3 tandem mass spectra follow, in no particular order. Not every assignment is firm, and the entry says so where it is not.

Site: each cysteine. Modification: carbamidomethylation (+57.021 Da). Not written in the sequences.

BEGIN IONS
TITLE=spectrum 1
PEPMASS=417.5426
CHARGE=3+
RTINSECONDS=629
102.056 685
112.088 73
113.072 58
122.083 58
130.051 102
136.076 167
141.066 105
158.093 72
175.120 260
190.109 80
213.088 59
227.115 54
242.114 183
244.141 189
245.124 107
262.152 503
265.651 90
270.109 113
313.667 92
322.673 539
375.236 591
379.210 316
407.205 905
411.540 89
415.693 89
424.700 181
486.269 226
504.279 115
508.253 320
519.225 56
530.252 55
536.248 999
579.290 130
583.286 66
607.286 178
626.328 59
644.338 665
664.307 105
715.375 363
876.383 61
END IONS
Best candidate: RSYEAGT(-h2o)EISR (prob. 80%) / RSYEAGTE(-h2o)ISR (prob. 5%)
Marked peaks (first sequence): 102.056 Imm-E, 112.088 Imm-R-NH3, 113.072 GT(-h2o)-CO internal, 136.076 Imm-Y, 141.066 GT(-h2o) internal, 158.093 y1-NH3, 175.120 y1, 213.088 T(-h2o)E internal, 227.115 b2-NH3, 244.141 b2, 245.124 y2-NH3, 262.152 y2, 270.109 GT(-h2o)E internal, 313.667 y6-H2O++, 322.673 y6++, 375.236 y3, 379.210 a3, 407.205 b3, 411.540 precursor-H2O+++, 486.269 y4-H2O, 504.279 y4, 508.253 a4, 519.225 b4-NH3, 536.248 b4, 579.290 a5, 607.286 b5, 626.328 y6-H2O, 644.338 y6, 664.307 b6, 715.375 y7, 876.383 b8

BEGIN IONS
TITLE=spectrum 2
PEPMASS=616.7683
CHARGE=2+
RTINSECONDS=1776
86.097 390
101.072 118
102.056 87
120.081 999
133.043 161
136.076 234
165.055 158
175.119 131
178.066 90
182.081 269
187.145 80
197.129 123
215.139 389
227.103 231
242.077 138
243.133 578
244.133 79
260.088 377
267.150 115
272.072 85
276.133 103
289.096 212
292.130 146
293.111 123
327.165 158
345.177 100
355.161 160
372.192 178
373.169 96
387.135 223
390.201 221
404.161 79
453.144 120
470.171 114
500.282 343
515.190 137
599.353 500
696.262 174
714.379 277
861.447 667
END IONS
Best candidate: ELFFPECQY (prob. 99%)
Precursor mass error: +0.1 ppm
Share of listed intensity explained: 57%
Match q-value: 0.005
Order taken from the database: E1-L2, P5-E6, C7-Q8
Marked peaks: 86.097 Imm-L/I, 101.072 Imm-Q, 102.056 a1, 120.081 Imm-F, 133.043 Imm-C(cam), 136.076 Imm-Y, 182.081 y1, 215.139 a2, 227.103 PE internal, 243.133 b2, 289.096 CQ internal, 292.130 y2-H2O, 293.111 y2-NH3, 372.192 b3-H2O, 387.135 PEC internal, 390.201 b3, 453.144 y3-NH3, 470.171 y3, 515.190 PECQ internal, 696.262 y5

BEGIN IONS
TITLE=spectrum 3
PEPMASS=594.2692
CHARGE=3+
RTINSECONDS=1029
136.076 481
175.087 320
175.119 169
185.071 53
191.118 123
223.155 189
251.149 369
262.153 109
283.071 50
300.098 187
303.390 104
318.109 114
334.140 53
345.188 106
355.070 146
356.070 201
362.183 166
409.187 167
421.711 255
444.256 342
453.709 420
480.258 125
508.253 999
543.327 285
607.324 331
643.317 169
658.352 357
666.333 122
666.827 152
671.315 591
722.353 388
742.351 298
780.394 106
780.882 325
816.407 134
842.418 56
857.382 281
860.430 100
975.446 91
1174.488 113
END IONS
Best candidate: HLEGAYADW(ox)DVVM(ox)SR (prob. 90%)
Precursor mass error: -1.6 ppm
Share of listed intensity explained: 73%
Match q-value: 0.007
Order taken from the database: H1-L2, E3-A5
Marked peaks: 136.076 Imm-Y, 175.119 y1, 223.155 a2, 251.149 b2, 262.153 y2, 318.109 DW(ox) internal, 345.188 y3-CH4SO, 362.183 b3-H2O, 409.187 y3, 444.256 y4-CH4SO, 453.709 y7-H2O++, 480.258 a5, 508.253 b5, 543.327 y5-CH4SO, 607.324 y5, 643.317 a6, 658.352 y6-CH4SO, 671.315 b6, 722.353 y6, 742.351 b7, 857.382 b8, 860.430 y7-CH4SO, 1174.488 b10

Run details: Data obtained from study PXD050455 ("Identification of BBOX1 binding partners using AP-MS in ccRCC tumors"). Species: Homo sapiens. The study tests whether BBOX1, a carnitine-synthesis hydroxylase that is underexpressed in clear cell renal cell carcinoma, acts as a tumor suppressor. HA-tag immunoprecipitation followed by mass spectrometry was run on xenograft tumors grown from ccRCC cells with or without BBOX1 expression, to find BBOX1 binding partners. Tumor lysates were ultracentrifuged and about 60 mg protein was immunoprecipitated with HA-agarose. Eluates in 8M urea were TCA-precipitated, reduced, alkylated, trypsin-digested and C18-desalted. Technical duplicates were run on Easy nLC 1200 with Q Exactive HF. Sample details: material: cell-derived xenograft tumor; extract: HA-agarose immunoprecipitate, tryptic digest. For digestion, trypsin was used. MS2 spectra: HCD, acquired on Q Exactive HF.